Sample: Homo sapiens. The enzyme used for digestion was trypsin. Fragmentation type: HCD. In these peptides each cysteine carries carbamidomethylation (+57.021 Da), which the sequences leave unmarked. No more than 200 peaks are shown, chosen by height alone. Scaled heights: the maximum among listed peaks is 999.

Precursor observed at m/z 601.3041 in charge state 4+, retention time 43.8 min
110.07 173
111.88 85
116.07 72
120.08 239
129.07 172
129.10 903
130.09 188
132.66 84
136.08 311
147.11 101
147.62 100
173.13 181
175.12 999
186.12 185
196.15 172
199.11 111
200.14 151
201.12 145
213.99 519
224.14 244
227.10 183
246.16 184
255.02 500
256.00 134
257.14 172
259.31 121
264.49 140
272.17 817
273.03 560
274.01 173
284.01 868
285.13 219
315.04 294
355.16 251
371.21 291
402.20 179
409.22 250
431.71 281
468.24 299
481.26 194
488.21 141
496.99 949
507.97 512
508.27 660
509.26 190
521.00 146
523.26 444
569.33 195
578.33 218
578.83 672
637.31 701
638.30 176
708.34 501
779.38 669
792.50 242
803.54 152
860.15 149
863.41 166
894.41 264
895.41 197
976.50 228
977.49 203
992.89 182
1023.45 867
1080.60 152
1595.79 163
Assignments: y1 at 175.12, y9 at 1023.45, y5 at 637.31, y7 at 779.38, y6 at 708.34, y4 at 523.26, imm. Y at 136.08, int. PEQL at 468.24, y8 at 894.41, int. PEQ at 355.16, y3 at 409.22, imm. F at 120.08, b8-H2O at 976.50, y8 13C at 895.41, y2 at 246.16, int. SGKE at 402.20, imm. H at 110.07, b7-H2O at 863.41
Interpretation: (ac)-SLFHPEQLLSGKEDAANNYAR
Confidence: 0.90
Modified residues: acetylation on the N-terminus
Backbone bonds with an ion: 9 of 20
Protein: Tubulin alpha chain-like 3 (TUBAL3, A6NHL2)
Location: 92-112
Organism: Homo sapiens
Neutral mass: 2401.187 Da
Order not shown by the fragments: S1-K12